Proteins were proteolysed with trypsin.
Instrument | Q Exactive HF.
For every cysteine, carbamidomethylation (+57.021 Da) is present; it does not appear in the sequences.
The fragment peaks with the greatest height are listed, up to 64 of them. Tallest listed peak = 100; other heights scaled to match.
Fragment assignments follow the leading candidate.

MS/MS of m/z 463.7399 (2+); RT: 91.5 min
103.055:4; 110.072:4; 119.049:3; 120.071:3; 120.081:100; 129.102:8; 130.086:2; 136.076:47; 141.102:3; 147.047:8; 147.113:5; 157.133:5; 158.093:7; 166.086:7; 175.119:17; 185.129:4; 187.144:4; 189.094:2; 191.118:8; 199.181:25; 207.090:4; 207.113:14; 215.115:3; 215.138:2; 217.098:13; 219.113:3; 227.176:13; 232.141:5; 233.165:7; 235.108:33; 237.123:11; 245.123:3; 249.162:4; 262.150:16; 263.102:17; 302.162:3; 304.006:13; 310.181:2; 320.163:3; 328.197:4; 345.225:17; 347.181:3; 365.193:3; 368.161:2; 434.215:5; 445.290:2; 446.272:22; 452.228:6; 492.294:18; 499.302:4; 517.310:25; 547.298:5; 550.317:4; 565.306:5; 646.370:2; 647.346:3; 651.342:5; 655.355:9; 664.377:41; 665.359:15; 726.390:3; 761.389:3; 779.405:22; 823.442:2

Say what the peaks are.
- 175.119: y1
- 232.141: y2
- 345.225: y3
- 446.272: y4
- 517.310: y5
- 664.377: y6
- 779.405: y7
- 263.102: b2
- 158.093: y1-NH3
- 215.115: y2-NH3
- 328.197: y3-NH3
- 499.302: y5-H2O
- 646.370: y6-H2O
- 647.346: y6-NH3
- 761.389: y7-H2O
- 235.108: a2
- 187.144: int. TL-CO
- 191.118: int. FA-CO
- 215.138: int. TL
- 219.113: int. FA
- 320.163: int. FAT
- 120.081: imm F

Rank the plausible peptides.
FDFATLGR
Match probability: 99%

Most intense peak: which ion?
m/z: 120.081 | Ion: imm F | Description: the immonium ion of phenylalanine

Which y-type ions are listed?
y1, y2, y3, y4, y5, y6 and y7.

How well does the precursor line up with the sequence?
Error -0.6 ppm vs. calculated m/z 463.7402.

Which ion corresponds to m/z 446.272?
Peak at m/z 446.272, assigned y4: the last 4 residues (TLGR), charge 1+.